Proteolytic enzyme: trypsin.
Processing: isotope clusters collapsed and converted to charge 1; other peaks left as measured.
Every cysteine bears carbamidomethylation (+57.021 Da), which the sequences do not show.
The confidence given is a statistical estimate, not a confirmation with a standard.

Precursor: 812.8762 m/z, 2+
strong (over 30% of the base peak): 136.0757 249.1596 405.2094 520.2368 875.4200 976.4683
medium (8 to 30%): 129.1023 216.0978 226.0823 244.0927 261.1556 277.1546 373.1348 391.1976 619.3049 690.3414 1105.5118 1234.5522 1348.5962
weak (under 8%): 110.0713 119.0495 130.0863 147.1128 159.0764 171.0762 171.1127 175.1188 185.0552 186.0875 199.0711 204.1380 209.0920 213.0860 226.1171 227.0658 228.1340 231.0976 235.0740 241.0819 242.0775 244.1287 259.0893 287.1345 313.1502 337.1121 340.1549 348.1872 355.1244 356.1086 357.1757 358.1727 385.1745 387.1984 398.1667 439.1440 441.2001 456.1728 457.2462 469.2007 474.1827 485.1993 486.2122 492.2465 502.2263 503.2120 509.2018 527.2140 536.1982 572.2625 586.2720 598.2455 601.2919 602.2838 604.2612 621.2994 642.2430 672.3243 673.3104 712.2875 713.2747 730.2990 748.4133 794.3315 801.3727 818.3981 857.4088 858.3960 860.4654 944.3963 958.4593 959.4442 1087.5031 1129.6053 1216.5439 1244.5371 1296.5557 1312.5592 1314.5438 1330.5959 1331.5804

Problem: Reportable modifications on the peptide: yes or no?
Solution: No, none.

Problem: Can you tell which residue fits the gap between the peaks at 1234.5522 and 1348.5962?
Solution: The gap comes to 114.0440. The residue that fits is asparagine (N), residue mass 114.0429.

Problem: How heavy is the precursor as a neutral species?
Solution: That works out to 1623.738 Da: (m/z − 1.00728) × 2.

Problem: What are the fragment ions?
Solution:
147.1128	y1
261.1556	y2
348.1872	y3
405.2094	y4
619.3049	y6
690.3414	y7
818.3981	y8
875.4200	y9
976.4683	y10
1234.5522	y12
1348.5962	y13
277.1546	b2
391.1976	b3
520.2368	b4
1105.5118	b10
129.1023	y1-H2O
130.0863	y1-NH3
244.1287	y2-NH3
387.1984	y4-H2O
601.2919	y6-H2O
602.2838	y6-NH3
672.3243	y7-H2O
673.3104	y7-NH3
801.3727	y8-NH3
857.4088	y9-H2O
858.3960	y9-NH3
958.4593	y10-H2O
959.4442	y10-NH3
1216.5439	y12-H2O
1330.5959	y13-H2O
1331.5804	y13-NH3
502.2263	b4-H2O
503.2120	b4-NH3
1087.5031	b10-H2O
249.1596	a2
492.2465	a4
159.0764	int(TG)
171.1127	int(AV)
186.0875	int(GQ)
213.0860	int(ET-H2O)
216.0978	int(NE-CO)
226.0823	int(NE-H2O)
228.1340	int(IN)
231.0976	int(ET)
244.0927	int(NE)
287.1345	int(TGQ)
355.1244	int(NEE-H2O)
357.1757	int(INE)
358.1727	int(TGQA)
373.1348	int(NEE)
474.1827	int(NEET)
136.0757	immonium Y

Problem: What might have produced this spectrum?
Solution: YINEETGQAVDGSNK
How sure: 99%

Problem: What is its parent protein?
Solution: SFRICE_017517 (SFRICE_017517, A0A2H1X1Y9, Spodoptera frugiperda), residues 270 to 284 (other genes whose proteins hold it: 1).

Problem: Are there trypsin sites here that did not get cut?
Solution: No site was missed.

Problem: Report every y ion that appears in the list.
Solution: y1, y2, y3, y4, y6, y7, y8, y9, y10, y12 and y13.